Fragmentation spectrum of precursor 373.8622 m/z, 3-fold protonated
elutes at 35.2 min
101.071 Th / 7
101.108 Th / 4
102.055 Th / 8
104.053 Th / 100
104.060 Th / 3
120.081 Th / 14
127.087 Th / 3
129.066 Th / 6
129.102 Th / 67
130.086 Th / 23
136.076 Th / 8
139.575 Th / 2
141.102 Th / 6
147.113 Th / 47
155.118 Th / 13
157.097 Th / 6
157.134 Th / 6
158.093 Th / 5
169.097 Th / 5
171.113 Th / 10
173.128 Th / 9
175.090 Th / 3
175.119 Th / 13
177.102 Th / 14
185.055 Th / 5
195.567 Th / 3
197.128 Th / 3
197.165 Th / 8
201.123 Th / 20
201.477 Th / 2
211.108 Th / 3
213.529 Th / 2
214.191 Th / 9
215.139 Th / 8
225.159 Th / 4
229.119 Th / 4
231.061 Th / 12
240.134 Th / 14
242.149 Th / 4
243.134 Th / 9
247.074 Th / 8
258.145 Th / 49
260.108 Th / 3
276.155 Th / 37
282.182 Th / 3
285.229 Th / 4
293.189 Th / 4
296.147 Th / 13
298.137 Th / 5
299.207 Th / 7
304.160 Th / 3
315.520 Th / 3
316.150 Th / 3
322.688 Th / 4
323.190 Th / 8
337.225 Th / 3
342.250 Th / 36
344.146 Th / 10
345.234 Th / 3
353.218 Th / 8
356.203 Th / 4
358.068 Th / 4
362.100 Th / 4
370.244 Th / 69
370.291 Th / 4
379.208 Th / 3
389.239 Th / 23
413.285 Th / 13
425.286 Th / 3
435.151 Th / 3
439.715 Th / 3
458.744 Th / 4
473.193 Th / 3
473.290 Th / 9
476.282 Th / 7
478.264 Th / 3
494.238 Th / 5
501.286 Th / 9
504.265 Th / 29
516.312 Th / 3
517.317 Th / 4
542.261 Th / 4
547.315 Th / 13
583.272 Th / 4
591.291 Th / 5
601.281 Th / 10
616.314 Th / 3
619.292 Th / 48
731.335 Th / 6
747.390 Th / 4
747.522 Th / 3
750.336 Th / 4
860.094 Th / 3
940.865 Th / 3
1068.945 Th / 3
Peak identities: 104.053 = immonium M; 370.244 = b4; 129.102 = y1-H2O; 258.145 = y2-H2O; 619.292 = y5; 147.113 = y1; 276.155 = y2; 342.250 = a4; 504.265 = y4; 130.086 = y1-NH3; 389.239 = y3; 201.123 = int. DI-CO; 231.061 = int. DD; 344.146 = int. DDI; 171.113 = int. IG; 601.281 = y5-H2O; 473.290 = a5; 501.286 = b5; 214.191 = a2; 243.134 = int. IE; 247.074 = int. MD; 353.218 = b4-NH3; 102.055 = immonium E; 215.139 = int. IE-CO; 101.071 = int. GA-CO; 299.207 = b3; 731.335 = b7; 141.102 = b3-H2O^2+; 129.066 = int. GA; 362.100 = int. MDD; 101.108 = a1; 750.336 = y6; 229.119 = int. DI; 225.159 = b2-NH3; 242.149 = int. IGA; 282.182 = b3-NH3; 616.314 = b6; 260.108 = int. GAM
Peptide matches:
* KIGAMDDIEK, 0.99
Mods: none; Monoisotopic mass: 1118.5642 Da; Matched intensity: 71%; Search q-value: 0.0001; Protein match: Large ribosomal subunit protein uL4 C-terminal domain-containing protein (AXG93_2779s1090, A0A176W4M1); Protein's organism: Marchantia polymorpha; Residues the ladder does not order: K1-G3

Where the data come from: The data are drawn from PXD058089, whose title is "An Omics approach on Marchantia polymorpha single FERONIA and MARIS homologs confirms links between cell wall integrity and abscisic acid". Sampled organism(s): Marchantia polymorpha. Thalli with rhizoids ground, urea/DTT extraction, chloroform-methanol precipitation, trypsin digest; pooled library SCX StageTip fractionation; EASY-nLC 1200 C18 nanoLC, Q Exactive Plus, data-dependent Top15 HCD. Experimental condition: run type: fraction series; material: thallus with rhizoids; pooled conditions: Tak-1, Tak-2, Mpfer-1, Mpmri-1; extract: strong cation exchange fractionation; fraction: SCX fraction 7. Digestion: trypsin. MS instrument: Q Exactive Plus | fragmentation: HCD.